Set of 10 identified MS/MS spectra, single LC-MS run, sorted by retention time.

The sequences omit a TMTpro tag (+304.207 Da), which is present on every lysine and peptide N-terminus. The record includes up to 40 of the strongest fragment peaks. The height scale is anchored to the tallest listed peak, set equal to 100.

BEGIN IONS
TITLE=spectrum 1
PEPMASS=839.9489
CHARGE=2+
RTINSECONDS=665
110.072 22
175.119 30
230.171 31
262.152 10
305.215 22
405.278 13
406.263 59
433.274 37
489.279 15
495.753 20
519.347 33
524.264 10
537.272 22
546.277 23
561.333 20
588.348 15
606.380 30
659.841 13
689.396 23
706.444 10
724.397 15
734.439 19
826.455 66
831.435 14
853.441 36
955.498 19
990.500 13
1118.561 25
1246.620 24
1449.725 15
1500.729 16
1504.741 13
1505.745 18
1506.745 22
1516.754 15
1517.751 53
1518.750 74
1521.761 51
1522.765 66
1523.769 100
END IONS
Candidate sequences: {"QQYEHTVQVSR": 0.99}
Modifications: only the fixed ones
Mass error: +4.4 ppm
Explained intensity: 44%
Bonds covered: 10 of 10
Neutral mass: 1677.883 Da
Fragment ions:
| m/z | ion |
|---|---|
| 826.455 | y7 |
| 433.274 | b1 |
| 853.441 | b4 |
| 175.119 | y1 |
| 1118.561 | y9 |
| 1246.620 | y10 |
| 689.396 | y6 |
| 546.277 | b6(2+) |
| 110.072 | imm(H) |
| 537.272 | b6-H2O(2+) |
| 305.215 | tag ion |
| 561.333 | b2 |
| 495.753 | b5(2+) |
| 955.498 | y8 |
| 489.279 | y4 |
| 588.348 | y5 |
| 724.397 | b3 |
| 831.435 | prec-NH3(2+) |
| 405.278 | a1 |
| 990.500 | b5 |
| 659.841 | b8(2+) |
| 262.152 | y2 |

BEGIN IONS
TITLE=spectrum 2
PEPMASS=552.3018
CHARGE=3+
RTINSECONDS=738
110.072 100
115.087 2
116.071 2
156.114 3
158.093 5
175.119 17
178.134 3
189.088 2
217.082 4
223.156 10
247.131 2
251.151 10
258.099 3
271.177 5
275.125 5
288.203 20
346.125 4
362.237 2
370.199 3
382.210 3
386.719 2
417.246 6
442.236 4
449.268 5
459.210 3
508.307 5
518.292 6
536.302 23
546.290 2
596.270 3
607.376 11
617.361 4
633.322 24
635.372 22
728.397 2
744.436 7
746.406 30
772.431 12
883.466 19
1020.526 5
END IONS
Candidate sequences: {"GSSVHHLSEELR": 0.99}
Modifications: only the fixed ones
Mass error: +4.6 ppm
Explained intensity: 95%
Bonds covered: 11 of 11
Neutral mass: 1653.884 Da
Fragment ions:
| m/z | ion |
|---|---|
| 110.072 | imm(H) |
| 746.406 | y6 |
| 633.322 | y5 |
| 536.302 | b3 |
| 635.372 | b4 |
| 288.203 | y2 |
| 883.466 | y7 |
| 175.119 | y1 |
| 772.431 | b5 |
| 607.376 | a4 |
| 223.156 | internal HL-CO |
| 251.151 | internal HL |
| 744.436 | a5 |
| 417.246 | y3 |
| 518.292 | b3-H2O |
| 158.093 | y1-NH3 |
| 508.307 | a3 |
| 271.177 | y2-NH3 |
| 449.268 | b2 |
| 1020.526 | y8 |
| 275.125 | internal HH |
| 442.236 | y7(2+) |
| 617.361 | b4-H2O |
| 346.125 | internal SEE |
| 217.082 | internal SE |
| 459.210 | internal LSEE |
| 247.131 | internal HH-CO |
| 386.719 | b5(2+) |
| 728.397 | y6-H2O |
| 362.237 | b1 |
| 546.290 | y4 |
| 189.088 | internal SE-CO |

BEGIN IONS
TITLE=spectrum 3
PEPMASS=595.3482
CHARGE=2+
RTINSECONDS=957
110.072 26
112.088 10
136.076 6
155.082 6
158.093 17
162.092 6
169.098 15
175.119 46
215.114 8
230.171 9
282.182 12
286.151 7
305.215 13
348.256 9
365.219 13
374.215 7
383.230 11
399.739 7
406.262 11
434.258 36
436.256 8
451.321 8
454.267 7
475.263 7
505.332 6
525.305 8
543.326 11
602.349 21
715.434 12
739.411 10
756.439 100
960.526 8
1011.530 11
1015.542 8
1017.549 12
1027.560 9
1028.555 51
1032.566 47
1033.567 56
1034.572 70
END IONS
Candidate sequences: {"EPALTAAGR": 0.99}
Modifications: only the fixed ones
Mass error: +2.6 ppm
Explained intensity: 46%
Bonds covered: 5 of 8
Neutral mass: 1188.682 Da
Fragment ions:
| m/z | ion |
|---|---|
| 756.439 | y8 |
| 175.119 | y1 |
| 434.258 | b1 |
| 602.349 | b3 |
| 158.093 | y1-NH3 |
| 305.215 | tag ion |
| 715.434 | b4 |
| 282.182 | internal PAL |
| 406.262 | a1 |
| 383.230 | internal PALT |
| 739.411 | y8-NH3 |
| 112.088 | imm(R-NH3) |
| 525.305 | internal PALTAA |
| 215.114 | y2-NH3 |
| 454.267 | internal PALTA |
| 374.215 | y4 |
| 286.151 | y3-NH3 |
| 475.263 | y5 |

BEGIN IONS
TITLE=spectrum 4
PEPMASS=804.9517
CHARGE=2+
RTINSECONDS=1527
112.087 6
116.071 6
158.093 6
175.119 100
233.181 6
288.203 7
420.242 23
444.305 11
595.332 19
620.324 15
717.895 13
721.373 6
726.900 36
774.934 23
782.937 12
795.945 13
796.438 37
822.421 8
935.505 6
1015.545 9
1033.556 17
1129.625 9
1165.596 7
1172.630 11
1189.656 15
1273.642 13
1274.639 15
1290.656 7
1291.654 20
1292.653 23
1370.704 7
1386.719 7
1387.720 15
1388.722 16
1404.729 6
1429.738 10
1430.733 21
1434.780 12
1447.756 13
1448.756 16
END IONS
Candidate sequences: {"DAETTLTELRR": 0.99}
Modifications: only the fixed ones
Mass error: +5.3 ppm
Explained intensity: 50%
Bonds covered: 7 of 10
Neutral mass: 1607.889 Da
Fragment ions:
| m/z | ion |
|---|---|
| 175.119 | y1 |
| 796.438 | prec-NH3(2+) |
| 420.242 | b1 |
| 595.332 | y10(2+) |
| 1189.656 | y10 |
| 620.324 | b3 |
| 717.895 | b10(2+) |
| 795.945 | prec-H2O(2+) |
| 1434.780 | b10 |
| 444.305 | y3 |
| 1172.630 | y10-NH3 |
| 822.421 | b5 |
| 1165.596 | b8 |
| 721.373 | b4 |
| 935.505 | b6 |
| 112.087 | imm(R-NH3) |
| 158.093 | y1-NH3 |

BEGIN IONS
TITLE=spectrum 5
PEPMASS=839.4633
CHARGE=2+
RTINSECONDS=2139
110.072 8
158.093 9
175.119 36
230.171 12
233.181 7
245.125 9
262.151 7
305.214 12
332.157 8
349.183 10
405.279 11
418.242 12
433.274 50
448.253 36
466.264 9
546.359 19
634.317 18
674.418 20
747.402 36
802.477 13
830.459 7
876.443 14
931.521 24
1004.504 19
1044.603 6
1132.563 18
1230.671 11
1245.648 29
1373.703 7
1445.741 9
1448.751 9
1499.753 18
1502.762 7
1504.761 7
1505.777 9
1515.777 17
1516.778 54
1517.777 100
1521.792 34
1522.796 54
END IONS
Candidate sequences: {"QLQQELGEVSSR": 0.99}
Modifications: only the fixed ones
Mass error: +6.1 ppm
Explained intensity: 53%
Bonds covered: 10 of 11
Neutral mass: 1676.912 Da
Fragment ions:
| m/z | ion |
|---|---|
| 433.274 | b1 |
| 175.119 | y1 |
| 747.402 | y7 |
| 448.253 | y4 |
| 1245.648 | y11 |
| 931.521 | b5 |
| 674.418 | b3 |
| 546.359 | b2 |
| 1004.504 | y9 |
| 1132.563 | y10 |
| 634.317 | y6 |
| 876.443 | y8 |
| 802.477 | b4 |
| 305.214 | tag ion |
| 405.279 | a1 |
| 1230.671 | b8 |
| 349.183 | y3 |
| 158.093 | y1-NH3 |
| 245.125 | y2-NH3 |
| 332.157 | y3-NH3 |
| 830.459 | prec-H2O(2+) |
| 262.151 | y2 |
| 1044.603 | b6 |

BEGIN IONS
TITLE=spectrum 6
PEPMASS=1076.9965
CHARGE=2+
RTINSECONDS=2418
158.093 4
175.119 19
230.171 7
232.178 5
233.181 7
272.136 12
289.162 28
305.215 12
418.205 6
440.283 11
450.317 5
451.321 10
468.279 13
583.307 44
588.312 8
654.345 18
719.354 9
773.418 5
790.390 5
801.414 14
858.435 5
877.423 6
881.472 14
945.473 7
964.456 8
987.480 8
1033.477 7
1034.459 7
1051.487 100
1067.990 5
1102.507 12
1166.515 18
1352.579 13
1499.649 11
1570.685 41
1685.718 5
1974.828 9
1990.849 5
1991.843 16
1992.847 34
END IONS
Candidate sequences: {"YDAFGEDSSSAMGIENR": 0.99}
Modifications: only the fixed ones
Mass error: +3.8 ppm
Explained intensity: 79%
Bonds covered: 15 of 16
Neutral mass: 2151.978 Da
Fragment ions:
| m/z | ion |
|---|---|
| 1051.487 | y10 |
| 583.307 | b2 |
| 1570.685 | y15 |
| 289.162 | y2 |
| 175.119 | y1 |
| 654.345 | b3 |
| 1166.515 | y11 |
| 801.414 | b4 |
| 1352.579 | y13 |
| 468.279 | b1 |
| 1102.507 | b7 |
| 272.136 | y2-NH3 |
| 305.215 | tag ion |
| 1499.649 | y14 |
| 440.283 | a1 |
| 719.354 | y6 |
| 964.456 | y9 |
| 987.480 | b6 |
| 588.312 | y5 |
| 1034.459 | y10-NH3 |
| 1033.477 | y10-H2O |
| 877.423 | y8 |
| 418.205 | y3 |
| 790.390 | y7 |
| 773.418 | a4 |
| 858.435 | b5 |
| 1685.718 | y16 |
| 1067.990 | prec-H2O(2+) |
| 158.093 | y1-NH3 |

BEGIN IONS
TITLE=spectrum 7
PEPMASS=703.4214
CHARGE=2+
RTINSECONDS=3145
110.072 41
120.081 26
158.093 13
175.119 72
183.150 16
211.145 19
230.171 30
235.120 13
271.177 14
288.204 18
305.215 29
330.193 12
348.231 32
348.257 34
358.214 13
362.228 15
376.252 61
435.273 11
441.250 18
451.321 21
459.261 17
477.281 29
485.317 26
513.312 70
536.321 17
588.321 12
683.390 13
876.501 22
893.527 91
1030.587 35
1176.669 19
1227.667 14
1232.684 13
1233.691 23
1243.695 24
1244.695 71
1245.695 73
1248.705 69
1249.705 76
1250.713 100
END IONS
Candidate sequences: {"AHPLFTFLR": 0.99}
Modifications: only the fixed ones
Mass error: +5.7 ppm
Explained intensity: 54%
Bonds covered: 7 of 8
Neutral mass: 1404.828 Da
Fragment ions:
| m/z | ion |
|---|---|
| 893.527 | y7 |
| 175.119 | y1 |
| 513.312 | b2 |
| 376.252 | b1 |
| 110.072 | imm(H) |
| 1030.587 | y8 |
| 348.257 | a1 |
| 305.215 | tag ion |
| 477.281 | b6-H2O(2+) |
| 485.317 | a2 |
| 120.081 | imm(F) |
| 876.501 | y7-NH3 |
| 211.145 | internal PL |
| 288.204 | y2 |
| 536.321 | y4 |
| 459.261 | internal PLFT |
| 183.150 | internal PL-CO |
| 362.228 | b4(2+) |
| 271.177 | y2-NH3 |
| 683.390 | y5 |
| 358.214 | internal PLF |
| 235.120 | internal HP |
| 158.093 | y1-NH3 |
| 435.273 | y3 |

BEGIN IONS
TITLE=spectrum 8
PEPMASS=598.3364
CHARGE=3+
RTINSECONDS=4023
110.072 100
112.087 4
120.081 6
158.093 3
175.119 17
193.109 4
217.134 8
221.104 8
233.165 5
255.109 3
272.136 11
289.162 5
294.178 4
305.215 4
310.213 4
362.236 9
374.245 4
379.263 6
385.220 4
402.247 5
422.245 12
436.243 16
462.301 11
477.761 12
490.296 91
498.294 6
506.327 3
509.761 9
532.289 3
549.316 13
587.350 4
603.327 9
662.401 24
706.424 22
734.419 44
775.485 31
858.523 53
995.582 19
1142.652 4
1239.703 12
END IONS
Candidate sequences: {"GQPFHM[+15.9949]ILFLNR": 0.99}
Modifications: oxidation on M6
Mass error: +5.3 ppm
Explained intensity: 86%
Bonds covered: 11 of 11
Neutral mass: 1791.987 Da
Fragment ions:
| m/z | ion |
|---|---|
| 110.072 | imm(H) |
| 490.296 | b2 |
| 858.523 | y7-CH4SO |
| 734.419 | b4 |
| 775.485 | y6 |
| 662.401 | y5 |
| 706.424 | a4 |
| 995.582 | y8-CH4SO |
| 175.119 | y1 |
| 436.243 | b5(2+) |
| 549.316 | y4 |
| 1239.703 | y10-CH4SO |
| 462.301 | a2 |
| 272.136 | y2-NH3 |
| 362.236 | b1 |
| 509.761 | b6(2+) |
| 120.081 | imm(F) |
| 402.247 | y3 |
| 289.162 | y2 |
| 1142.652 | y9-CH4SO |
| 385.220 | y3-NH3 |
| 112.087 | imm(R-NH3) |
| 374.245 | internal ILF |
| 305.215 | tag ion |
| 587.350 | b3 |
| 532.289 | y4-NH3 |
| 158.093 | y1-NH3 |

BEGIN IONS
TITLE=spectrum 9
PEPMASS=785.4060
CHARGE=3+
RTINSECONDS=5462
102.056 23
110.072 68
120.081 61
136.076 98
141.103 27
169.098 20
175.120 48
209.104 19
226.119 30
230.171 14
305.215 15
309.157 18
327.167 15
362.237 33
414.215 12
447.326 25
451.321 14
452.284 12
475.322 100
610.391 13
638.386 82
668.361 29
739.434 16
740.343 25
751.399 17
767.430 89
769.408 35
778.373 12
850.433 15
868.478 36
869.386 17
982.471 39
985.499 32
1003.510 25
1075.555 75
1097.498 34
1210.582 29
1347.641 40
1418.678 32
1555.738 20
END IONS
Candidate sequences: {"FSETFSLYPQFMFHLR": 0.90}
Modifications: only the fixed ones
Mass error: +3.0 ppm
Explained intensity: 39%
Bonds covered: 6 of 15
Neutral mass: 2353.196 Da
Fragment ions:
| m/z | ion |
|---|---|
| 136.076 | imm(Y) |
| 1075.555 | y8 |
| 110.072 | imm(H) |
| 120.081 | imm(F) |
| 175.120 | y1 |
| 769.408 | b4 |
| 985.499 | b6-H2O |
| 668.361 | b3 |
| 1003.510 | b6 |
| 102.056 | imm(E) |
| 751.399 | b4-H2O |
| 305.215 | tag ion |
| 452.284 | b1 |

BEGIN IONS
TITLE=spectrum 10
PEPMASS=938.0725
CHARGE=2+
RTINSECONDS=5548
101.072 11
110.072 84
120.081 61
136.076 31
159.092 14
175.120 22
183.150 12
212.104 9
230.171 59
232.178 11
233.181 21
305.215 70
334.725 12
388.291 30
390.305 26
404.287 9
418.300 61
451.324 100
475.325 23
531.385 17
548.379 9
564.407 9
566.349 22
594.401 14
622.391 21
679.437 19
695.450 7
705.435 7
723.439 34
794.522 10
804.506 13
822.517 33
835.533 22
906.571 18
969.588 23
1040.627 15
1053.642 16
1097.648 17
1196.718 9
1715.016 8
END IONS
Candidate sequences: {"LGFTVFAGVLDK": 0.99}
Modifications: only the fixed ones
Mass error: +7.6 ppm
Explained intensity: 56%
Bonds covered: 11 of 11
Neutral mass: 1874.130 Da
Fragment ions:
| m/z | ion |
|---|---|
| 451.324 | y1 |
| 418.300 | b1 |
| 120.081 | imm(F) |
| 723.439 | b4 |
| 822.517 | b5 |
| 390.305 | a1 |
| 969.588 | b6 |
| 475.325 | b2 |
| 566.349 | y2 |
| 835.533 | y5 |
| 622.391 | b3 |
| 679.437 | y3 |
| 906.571 | y6 |
| 1097.648 | b8 |
| 1053.642 | y7 |
| 1040.627 | b7 |
| 594.401 | a3 |
| 804.506 | b5-H2O |
| 794.522 | a5 |
| 1196.718 | b9 |
| 695.450 | a4 |
| 705.435 | b4-H2O |

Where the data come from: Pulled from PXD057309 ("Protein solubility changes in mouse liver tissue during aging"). The sample derives from Mus musculus. Sample conditions: run type: fraction series; material: liver; fraction: 22. The protease here was trypsin. Spectra from Orbitrap Exploris 480, fragmentation method HCD.